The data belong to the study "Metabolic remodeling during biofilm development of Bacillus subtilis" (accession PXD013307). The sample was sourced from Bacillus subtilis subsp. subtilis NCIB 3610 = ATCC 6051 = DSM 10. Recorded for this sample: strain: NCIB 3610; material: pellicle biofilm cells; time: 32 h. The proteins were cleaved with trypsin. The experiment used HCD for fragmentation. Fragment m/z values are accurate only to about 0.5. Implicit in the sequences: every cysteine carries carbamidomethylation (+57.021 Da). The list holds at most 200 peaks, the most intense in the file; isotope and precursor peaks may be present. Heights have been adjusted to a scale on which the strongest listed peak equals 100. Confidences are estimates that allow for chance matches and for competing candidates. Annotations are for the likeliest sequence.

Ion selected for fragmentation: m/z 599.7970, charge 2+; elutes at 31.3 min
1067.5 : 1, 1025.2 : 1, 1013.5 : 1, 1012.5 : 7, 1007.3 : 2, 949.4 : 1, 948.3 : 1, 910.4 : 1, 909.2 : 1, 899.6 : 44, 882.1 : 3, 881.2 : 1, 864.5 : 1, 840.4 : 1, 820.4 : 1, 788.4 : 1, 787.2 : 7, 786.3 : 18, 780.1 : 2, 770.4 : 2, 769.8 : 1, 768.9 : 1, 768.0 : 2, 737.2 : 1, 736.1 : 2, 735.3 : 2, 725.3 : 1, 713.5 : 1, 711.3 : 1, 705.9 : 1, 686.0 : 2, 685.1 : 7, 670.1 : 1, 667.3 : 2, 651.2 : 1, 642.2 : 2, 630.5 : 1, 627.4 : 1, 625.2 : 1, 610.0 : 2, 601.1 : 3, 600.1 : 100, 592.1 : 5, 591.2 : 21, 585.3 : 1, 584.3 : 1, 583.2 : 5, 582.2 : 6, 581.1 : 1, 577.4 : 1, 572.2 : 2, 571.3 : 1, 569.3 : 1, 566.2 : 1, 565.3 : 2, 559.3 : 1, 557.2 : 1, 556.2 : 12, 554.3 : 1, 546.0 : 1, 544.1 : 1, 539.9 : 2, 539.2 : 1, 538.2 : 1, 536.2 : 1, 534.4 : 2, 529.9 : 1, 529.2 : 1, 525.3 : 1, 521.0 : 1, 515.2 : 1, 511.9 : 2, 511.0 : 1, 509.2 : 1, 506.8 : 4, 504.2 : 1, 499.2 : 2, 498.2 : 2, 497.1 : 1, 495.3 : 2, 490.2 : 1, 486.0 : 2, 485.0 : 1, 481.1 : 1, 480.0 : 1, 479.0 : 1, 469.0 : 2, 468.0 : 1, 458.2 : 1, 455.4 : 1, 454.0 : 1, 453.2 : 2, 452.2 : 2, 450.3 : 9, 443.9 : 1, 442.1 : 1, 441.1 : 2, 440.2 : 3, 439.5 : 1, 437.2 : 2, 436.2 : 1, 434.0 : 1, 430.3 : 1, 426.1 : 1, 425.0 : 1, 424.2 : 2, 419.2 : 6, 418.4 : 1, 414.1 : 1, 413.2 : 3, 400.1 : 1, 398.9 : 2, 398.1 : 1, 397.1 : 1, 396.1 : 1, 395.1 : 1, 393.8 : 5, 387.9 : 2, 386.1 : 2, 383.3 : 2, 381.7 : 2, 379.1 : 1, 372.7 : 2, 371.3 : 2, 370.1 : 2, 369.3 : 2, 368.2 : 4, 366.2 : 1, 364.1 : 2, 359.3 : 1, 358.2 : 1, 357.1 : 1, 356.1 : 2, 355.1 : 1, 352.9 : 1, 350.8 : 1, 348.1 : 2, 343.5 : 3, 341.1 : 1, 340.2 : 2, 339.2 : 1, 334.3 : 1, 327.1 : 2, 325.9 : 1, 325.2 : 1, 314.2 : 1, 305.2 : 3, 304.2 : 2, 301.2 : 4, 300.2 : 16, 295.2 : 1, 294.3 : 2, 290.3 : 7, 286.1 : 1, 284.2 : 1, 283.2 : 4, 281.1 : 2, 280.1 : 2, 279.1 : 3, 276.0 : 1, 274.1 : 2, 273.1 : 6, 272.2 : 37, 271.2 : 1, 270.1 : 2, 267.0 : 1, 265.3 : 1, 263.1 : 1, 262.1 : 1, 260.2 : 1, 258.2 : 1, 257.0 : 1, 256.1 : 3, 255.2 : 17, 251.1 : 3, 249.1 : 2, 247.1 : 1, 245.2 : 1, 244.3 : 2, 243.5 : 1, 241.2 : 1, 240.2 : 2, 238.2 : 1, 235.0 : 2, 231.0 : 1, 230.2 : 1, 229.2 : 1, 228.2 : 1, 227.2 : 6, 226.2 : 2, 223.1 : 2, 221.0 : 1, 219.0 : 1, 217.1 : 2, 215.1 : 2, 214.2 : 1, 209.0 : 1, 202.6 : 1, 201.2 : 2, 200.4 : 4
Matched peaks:
290.3 → y2 +DR
419.2 → y3 +E
556.2 → y4 +H
685.1 → y5 +E
786.3 → y6 +T
393.8 → y6++
899.6 → y7 +L
450.3 → y7++
1012.5 → y8 +L
506.8 → y8++
300.2 → b2 +WL
413.2 → b3 +L
272.2 → a2
591.2 → p-H2O++
414.1 → b3 isotope
557.2 → y4 isotope
686.0 → y5 isotope
787.2 → y6 isotope
1013.5 → y8 isotope
First choice: WLLTEHEDR (prob. 99%)
Mods: none
Formula: C53H79N15O17
Precursor mass error: +1.3 ppm
Share of listed intensity explained: 34%
From protein: Putative 8-oxo-dGTP diphosphatase YtkD (ytkD, O35013)
Location: 38-46
Organism: Bacillus subtilis
Neutral mass: 1197.579 Da